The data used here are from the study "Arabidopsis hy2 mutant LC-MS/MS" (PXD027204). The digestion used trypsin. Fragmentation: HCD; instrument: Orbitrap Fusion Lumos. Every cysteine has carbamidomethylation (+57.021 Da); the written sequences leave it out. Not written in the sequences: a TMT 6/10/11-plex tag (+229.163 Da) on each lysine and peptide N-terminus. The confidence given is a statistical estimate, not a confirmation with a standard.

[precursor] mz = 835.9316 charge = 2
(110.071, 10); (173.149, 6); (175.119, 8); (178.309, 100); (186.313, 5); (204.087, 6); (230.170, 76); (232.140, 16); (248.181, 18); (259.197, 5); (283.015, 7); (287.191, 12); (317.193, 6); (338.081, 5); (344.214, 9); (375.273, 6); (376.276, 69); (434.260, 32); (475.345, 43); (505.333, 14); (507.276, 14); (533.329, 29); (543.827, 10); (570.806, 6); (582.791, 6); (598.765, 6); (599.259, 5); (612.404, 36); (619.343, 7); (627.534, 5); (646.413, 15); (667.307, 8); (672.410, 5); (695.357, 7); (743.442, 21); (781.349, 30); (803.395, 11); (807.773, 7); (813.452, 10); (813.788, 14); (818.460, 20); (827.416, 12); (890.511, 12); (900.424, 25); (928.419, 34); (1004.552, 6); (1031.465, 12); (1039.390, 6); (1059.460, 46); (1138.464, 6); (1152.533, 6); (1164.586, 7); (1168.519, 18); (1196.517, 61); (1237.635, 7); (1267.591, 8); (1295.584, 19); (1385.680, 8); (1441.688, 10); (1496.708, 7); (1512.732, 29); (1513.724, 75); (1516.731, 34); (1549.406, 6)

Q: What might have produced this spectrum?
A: GGYCNFMHVK - secure

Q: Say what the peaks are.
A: 230.170 (intact tag), 376.276 (y1), 1196.517 (b8), 1059.460 (b7), 475.345 (y2), 612.404 (y3), 928.419 (b6), 781.349 (b5), 900.424 (a6), 743.442 (y4), 1295.584 (b9), 1168.519 (a8), 507.276 (b3), 827.416 (parent-NH3^2+), 1031.465 (a7), 287.191 (b1), 890.511 (y5), 110.071 (immonium H), 344.214 (b2), 1267.591 (a9), 667.307 (b4), 1164.586 (y7), 1004.552 (y6), 582.791 (y7^2+), 598.765 (b8^2+), 259.197 (a1)

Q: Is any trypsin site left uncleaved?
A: Count: 0.

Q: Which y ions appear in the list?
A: y1, y2, y3, y4, y5, y6 and y7.

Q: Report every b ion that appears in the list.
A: b1, b2, b3, b4, b5, b6, b7, b8 and b9.